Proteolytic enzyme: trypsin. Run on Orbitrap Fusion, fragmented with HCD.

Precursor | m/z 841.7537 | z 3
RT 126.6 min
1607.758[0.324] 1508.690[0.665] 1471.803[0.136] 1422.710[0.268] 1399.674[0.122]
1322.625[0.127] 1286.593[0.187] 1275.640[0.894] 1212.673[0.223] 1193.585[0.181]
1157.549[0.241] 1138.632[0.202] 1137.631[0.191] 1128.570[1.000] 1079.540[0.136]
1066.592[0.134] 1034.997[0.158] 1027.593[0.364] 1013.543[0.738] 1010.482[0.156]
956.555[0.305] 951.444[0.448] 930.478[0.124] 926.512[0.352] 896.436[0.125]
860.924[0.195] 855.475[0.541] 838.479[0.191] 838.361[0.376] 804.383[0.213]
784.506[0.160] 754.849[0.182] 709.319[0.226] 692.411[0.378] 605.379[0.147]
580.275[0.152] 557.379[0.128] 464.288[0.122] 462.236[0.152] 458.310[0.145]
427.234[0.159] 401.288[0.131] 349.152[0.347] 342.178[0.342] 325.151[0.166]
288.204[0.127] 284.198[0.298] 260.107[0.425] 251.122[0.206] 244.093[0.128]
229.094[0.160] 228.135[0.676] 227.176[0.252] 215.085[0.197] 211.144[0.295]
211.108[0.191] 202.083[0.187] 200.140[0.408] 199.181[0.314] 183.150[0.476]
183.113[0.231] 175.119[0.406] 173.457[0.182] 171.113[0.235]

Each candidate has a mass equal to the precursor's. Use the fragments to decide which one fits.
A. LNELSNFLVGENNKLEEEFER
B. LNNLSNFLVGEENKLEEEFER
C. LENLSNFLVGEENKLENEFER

LNNLSNFLVGEENKLEEEFER, candidate B. Matched b and y ions per candidate: 8 for A, 16 for B and 2 for C.

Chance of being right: 0.99
Peak annotations:
175.12  y1
200.14  a2
211.11  b2-NH3
228.14  b2
325.15  b3-NH3
342.18  b3
349.15  internal-SNF
462.24  internal-LSNF
580.28  y4
709.32  y5
754.85  y12++
804.38  y13++
838.36  y6
860.92  y14++
951.44  y7
1035.00  y17++
1079.54  y8
1193.59  y9
1322.63  y10
1508.69  y12
1607.76  y13
Probably co-isolated: LLDQGQAGDNIGVLLR, charge 2, m/z 841.47; its peaks: b2 227.18, y2 288.20, y3 401.29, y5 557.38, y7 784.51, y9 956.56, y10 1027.59, y12 1212.67